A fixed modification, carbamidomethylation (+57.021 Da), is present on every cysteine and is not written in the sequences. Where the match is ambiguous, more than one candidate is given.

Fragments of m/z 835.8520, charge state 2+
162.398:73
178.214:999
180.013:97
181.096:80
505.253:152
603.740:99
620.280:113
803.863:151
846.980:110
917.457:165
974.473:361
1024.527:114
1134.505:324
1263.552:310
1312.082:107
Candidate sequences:
- M[Oxidation]PYECGPSLDVCAR, probability 90%
Modified residues: oxidation on M1
Molecular formula: C68H107N19O24S3
Monoisotopic mass: 1669.6898 Da
Precursor mass error: -0.2 ppm
Explained intensity: 46%
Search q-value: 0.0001
Order not shown by the fragments: M1-Y3, P7-L9, V11-R14
Identified fragments: 505.253: y4; 620.280: y5; 917.457: y8; 974.473: y9; 1134.505: y10; 1263.552: y11; 181.096: b2-64

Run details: Source species: Macaca mulatta. The sample: material: depleted plasma; health: cortical injury of primary motor cortex; time: 14 days after injury (before second infusion). Digested with trypsin. Acquisition details: instrument Orbitrap Fusion Lumos, fragmentation HCD.